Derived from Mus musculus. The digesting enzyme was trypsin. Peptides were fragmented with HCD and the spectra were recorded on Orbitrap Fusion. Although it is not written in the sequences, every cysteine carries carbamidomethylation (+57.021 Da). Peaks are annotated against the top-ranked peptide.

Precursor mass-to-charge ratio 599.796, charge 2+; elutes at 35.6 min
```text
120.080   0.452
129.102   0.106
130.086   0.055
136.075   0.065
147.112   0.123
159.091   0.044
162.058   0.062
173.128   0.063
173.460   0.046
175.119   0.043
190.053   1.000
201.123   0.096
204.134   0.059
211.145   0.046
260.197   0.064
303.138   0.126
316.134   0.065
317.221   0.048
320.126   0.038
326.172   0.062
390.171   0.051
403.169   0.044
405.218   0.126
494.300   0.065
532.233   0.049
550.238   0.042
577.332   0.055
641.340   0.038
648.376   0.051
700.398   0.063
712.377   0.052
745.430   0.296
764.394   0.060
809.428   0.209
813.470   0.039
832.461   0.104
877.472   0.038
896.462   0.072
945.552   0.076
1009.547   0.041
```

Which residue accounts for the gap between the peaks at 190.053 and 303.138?
The gap is 113.085, which matches leucine or isoleucine (L/I), residue mass 113.084.

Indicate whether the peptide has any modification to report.
Yes, this peptide has acetylation on the N-terminus, oxidation on M1 and oxidation on M6.

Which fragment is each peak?
147.112,y1 +K
260.197,y2 +L
494.300,y4 +SF
641.340,y5 +M(ox)
712.377,y6 +A
809.428,y7 +P
405.218,y7++
896.462,y8 +S
1009.547,y9 +L
190.053,b1 +(ac)-M(ox)
303.138,b2 +L
390.171,b3 +S
129.102,y1-H2O
130.086,y1-NH3
648.376,y6-CH4SO
745.430,y7-CH4SO
832.461,y8-CH4SO
945.552,y9-CH4SO
326.172,b3-CH4SO
162.058,a1
173.128,internal-LS-CO
201.123,internal-LS
316.134,internal-PAM(ox)
403.169,internal-SPAM(ox)
550.238,internal-PAM(ox)SF
120.080,immonium F

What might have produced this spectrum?
(ac)-M(ox)LSPAM(ox)SFLK
Assignment confidence: near certain, 99%